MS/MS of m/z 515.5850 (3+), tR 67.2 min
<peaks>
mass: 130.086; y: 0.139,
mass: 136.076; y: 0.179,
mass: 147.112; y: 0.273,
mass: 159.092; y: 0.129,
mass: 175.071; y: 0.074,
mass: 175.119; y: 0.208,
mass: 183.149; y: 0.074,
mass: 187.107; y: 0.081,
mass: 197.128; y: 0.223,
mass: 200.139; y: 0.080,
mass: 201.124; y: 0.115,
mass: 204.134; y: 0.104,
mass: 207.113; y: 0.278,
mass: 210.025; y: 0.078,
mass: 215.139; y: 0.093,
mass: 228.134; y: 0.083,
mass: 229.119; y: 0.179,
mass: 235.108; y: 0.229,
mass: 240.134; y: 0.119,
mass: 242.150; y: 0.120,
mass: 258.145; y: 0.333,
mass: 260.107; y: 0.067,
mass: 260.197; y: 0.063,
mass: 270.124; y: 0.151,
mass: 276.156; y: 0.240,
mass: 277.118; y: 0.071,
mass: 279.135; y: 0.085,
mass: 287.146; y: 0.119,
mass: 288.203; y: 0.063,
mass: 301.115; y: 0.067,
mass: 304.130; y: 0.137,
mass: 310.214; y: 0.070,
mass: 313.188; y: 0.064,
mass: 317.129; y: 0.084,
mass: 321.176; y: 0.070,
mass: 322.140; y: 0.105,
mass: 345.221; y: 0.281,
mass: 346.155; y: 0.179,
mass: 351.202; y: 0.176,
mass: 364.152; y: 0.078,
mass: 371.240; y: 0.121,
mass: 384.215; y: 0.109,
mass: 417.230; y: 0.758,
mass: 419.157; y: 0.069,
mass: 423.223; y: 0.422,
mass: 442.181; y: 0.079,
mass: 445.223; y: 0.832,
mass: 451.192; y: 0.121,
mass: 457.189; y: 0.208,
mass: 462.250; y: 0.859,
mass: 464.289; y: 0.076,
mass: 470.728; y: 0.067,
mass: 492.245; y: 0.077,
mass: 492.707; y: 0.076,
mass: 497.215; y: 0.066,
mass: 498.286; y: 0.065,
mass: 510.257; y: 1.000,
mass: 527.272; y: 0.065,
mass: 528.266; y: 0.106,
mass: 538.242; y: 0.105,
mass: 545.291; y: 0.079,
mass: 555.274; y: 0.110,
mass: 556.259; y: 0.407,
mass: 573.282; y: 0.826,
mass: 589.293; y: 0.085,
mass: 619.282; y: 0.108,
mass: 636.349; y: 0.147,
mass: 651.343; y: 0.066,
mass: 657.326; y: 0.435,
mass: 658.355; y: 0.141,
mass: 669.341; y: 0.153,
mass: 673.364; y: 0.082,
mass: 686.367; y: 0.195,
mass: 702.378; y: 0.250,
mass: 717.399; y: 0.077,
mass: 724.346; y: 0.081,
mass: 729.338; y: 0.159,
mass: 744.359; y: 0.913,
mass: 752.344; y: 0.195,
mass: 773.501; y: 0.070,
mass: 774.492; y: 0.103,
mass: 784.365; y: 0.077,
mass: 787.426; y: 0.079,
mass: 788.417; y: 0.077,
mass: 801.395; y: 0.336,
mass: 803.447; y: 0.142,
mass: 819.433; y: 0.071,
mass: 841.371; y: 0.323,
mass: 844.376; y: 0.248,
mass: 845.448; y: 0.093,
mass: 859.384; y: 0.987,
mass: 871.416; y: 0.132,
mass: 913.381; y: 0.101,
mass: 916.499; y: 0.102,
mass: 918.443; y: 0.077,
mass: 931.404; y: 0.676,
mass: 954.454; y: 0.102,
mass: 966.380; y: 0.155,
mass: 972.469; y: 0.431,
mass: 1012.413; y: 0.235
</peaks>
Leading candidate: KGC(cam)VQLDSFSFEK
Confidence in the match: 0.99
Modified residues: carbamidomethylation on C3
Molecular formula: C68H105N17O22S
Precursor error: -0.6 ppm
Share of listed intensity explained: 58%
Protein match: Endoplasmic reticulum resident protein 29 (g.26488, A0A1B6EPV7)
Peptide ends: one end was not made by the enzyme
Fragment annotation: 130.086 = y1-NH3, 147.112 = y1, 200.139 = int(VQ-CO), 201.124 = int(LD-CO), 207.113 = int(SF-CO), 228.134 = int(VQ), 229.119 = int(LD), 235.108 = int(SF), 242.150 = int(QL), 258.145 = y2-H2O, 260.107 = int(C(cam)V), 276.156 = y2, 277.118 = int(FE), 287.146 = b5^2, 304.130 = int(SFS-H2O), 317.129 = int(GC(cam)V), 322.140 = int(SFS), 346.155 = b3, 364.152 = int(SFE), 417.230 = a4, 423.223 = y3, 445.223 = b4, 492.245 = y4-H2O, 510.257 = y4, 545.291 = a5, 555.274 = b5-H2O, 556.259 = b5-NH3, 573.282 = b5, 657.326 = y5, 669.341 = b6-NH3, 686.367 = b6, 744.359 = y6, 784.365 = b7-NH3, 801.395 = b7, 841.371 = y7-H2O, 859.384 = y7, 954.454 = y8-H2O, 972.469 = y8

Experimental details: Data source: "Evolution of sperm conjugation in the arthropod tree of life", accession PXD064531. Experimental condition: organism: Cuerna striata; material: spermatostyles (pooled from several males); extract: SDS-PAGE gel slice, in-gel tryptic digest; fraction: gel slice 4. Digestion: trypsin. The peptides were measured on Orbitrap Fusion Lumos.